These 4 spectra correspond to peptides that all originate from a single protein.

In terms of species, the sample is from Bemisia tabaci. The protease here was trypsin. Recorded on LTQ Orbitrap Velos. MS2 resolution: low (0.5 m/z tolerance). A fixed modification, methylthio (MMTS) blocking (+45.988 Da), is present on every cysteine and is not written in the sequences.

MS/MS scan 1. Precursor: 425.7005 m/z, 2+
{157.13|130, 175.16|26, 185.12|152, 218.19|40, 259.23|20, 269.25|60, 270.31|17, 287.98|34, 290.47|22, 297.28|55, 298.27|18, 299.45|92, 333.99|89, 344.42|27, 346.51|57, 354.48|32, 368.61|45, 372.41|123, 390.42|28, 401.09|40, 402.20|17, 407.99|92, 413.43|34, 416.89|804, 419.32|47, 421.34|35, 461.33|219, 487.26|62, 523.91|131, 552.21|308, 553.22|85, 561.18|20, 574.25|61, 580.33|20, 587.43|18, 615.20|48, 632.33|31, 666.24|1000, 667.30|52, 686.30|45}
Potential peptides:
1) AINMMDR	99%
Ions assigned:
157.13 → a2 or y1-H2O
175.16 → y1
185.12 → b2
333.99 → y5++
416.89 → prec-H2O++
552.21 → y4
553.22 → y4 13C
561.18 → b5
666.24 → y5
667.30 → y5 13C

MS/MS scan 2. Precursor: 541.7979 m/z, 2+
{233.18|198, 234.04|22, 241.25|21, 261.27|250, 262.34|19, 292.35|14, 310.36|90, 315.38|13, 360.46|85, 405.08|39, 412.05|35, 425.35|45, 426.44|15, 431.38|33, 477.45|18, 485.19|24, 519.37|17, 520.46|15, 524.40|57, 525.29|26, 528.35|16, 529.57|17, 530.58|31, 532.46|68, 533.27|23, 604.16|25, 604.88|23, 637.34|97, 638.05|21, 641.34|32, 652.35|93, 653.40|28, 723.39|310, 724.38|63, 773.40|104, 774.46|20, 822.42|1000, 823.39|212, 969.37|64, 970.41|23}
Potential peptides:
1) IFVANLDYK	99%
Ions assigned:
233.18 → a2
261.27 → b2
310.36 → y2
360.46 → b3
412.05 → y7++
425.35 → y3
426.44 → y3 13C
431.38 → b4
528.35 → b5-NH3
641.34 → b6-NH3
652.35 → y5
653.40 → y5 13C
723.39 → y6
724.38 → y6 13C
773.40 → b7
774.46 → b7 13C
822.42 → y7
823.39 → y7 13C
969.37 → y8
970.41 → y8 13C

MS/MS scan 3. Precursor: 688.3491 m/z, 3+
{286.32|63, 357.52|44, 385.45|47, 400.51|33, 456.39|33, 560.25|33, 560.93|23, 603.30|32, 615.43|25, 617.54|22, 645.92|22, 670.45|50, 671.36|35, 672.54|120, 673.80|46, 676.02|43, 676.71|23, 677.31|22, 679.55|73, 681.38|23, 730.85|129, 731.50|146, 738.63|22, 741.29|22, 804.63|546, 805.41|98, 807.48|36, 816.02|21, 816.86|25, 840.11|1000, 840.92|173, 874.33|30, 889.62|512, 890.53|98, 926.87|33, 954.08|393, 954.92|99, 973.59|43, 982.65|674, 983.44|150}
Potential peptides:
1) VGEVAFVELFVDENDKPR	90%
Ions assigned:
286.32 → b3
385.45 → b4
400.51 → y3
456.39 → b5
672.54 → y11-H2O++
730.85 → y12++
804.63 → y13++
840.11 → y14++
889.62 → y15++
954.08 → y16++
982.65 → y17++

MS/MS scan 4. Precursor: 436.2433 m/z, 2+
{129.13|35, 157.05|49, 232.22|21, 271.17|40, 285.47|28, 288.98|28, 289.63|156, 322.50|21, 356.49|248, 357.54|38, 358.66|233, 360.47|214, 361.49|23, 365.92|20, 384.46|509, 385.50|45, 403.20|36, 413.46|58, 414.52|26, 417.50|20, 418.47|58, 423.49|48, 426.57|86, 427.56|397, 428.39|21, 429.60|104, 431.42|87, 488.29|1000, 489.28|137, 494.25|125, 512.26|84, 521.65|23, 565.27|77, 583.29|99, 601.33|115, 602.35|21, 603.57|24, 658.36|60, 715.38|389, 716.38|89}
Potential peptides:
1) GVGGLGAAGGR	90%
Ions assigned:
129.13 → a2
232.22 → y2
427.56 → prec-H2O++
431.42 → y5
488.29 → y6
489.28 → y6 13C
494.25 → b7-H2O
512.26 → b7
565.27 → b8-H2O
583.29 → b8
601.33 → y7
602.35 → y7 13C
658.36 → y8
715.38 → y9
716.38 → y9 13C

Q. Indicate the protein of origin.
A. RRM domain-containing protein (BEMITA_LOCUS9168, A0A9P0ADK5).

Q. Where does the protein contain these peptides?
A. VGEVAFVELFVDENDKPR (71-88), IFVANLDYK (200-208), GVGGLGAAGGR (417-427), AINMMDR (531-537).

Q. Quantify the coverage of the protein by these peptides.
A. Out of 550 residues, 45; that is 8%.